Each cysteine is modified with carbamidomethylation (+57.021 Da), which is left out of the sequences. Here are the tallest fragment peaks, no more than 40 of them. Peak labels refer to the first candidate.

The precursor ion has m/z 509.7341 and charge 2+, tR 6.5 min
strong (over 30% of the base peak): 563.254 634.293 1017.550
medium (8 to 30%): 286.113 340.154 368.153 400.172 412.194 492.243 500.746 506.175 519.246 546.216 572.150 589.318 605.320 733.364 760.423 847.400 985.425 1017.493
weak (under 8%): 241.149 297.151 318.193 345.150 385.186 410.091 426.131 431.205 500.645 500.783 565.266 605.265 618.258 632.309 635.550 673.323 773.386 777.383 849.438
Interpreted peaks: y5 at 563.254 | y6 at 634.293 | y7 at 733.364 | y8 at 847.400 | b4 at 286.113 | b5 at 385.186 | b5-NH3 at 368.153
Leading candidate: GGGNVAMDAAR
Probability correct: 85%
Formula: C39H67N15O15S; Precursor error: -12.3 ppm; Share of listed intensity explained: 38%; Bonds covered: 4 of 10; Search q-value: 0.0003; Neutral mass: 1017.454 Da; Specificity: one end was not made by the enzyme

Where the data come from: Proteins were cut into peptides with trypsin.